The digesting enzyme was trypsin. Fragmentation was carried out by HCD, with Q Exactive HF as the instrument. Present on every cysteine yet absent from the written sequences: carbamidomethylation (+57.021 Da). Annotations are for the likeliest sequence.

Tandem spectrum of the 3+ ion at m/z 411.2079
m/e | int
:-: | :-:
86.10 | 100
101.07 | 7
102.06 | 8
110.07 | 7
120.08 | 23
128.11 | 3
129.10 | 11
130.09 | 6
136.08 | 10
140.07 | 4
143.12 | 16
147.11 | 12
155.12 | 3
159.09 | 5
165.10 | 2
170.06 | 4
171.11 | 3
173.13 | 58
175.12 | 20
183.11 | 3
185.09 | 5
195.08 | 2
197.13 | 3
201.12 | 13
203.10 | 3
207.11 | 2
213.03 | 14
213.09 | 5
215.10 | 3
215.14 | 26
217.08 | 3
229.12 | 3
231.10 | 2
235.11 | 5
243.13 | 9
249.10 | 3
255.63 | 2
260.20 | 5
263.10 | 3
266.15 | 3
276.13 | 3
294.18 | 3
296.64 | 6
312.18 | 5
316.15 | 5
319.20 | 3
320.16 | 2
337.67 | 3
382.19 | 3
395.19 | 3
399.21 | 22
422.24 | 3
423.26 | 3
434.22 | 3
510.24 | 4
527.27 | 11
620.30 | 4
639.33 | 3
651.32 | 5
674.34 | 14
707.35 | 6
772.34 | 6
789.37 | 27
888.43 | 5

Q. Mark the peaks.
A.
mz,ion
86.10,imm(L/I)
101.07,imm(Q)
102.06,imm(E)
110.07,imm(H)
120.08,imm(F)
173.13,internal TV-CO
175.12,y1+
183.11,internal TV-H2O
201.12,internal TV
203.10,internal ET-CO
213.09,internal ET-H2O
215.10,internal VD
215.14,a2+
231.10,internal ET
235.11,internal DF-CO
243.13,b2+
255.63,y4-NH3++
263.10,internal DF
276.13,internal FQ
312.18,y2+
316.15,internal TVD
337.67,y5++
382.19,y3-NH3+
395.19,y6++
399.21,y3+
510.24,y4-NH3+
527.27,y4+
674.34,y5+
772.34,y6-NH3+
789.37,y6+
888.43,y7+

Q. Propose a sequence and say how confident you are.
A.
#1 LETVDFQSHR (confident, 99%)

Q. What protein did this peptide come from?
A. PLD phosphodiesterase domain-containing protein (CELE_E04F6.4, Q19056, Caenorhabditis elegans), residues 376 to 385.

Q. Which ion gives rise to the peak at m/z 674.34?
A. m/z 674.34, ion y5+, the last 5 residues (FQSHR), charge 1+.

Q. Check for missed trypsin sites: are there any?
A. The peptide contains none.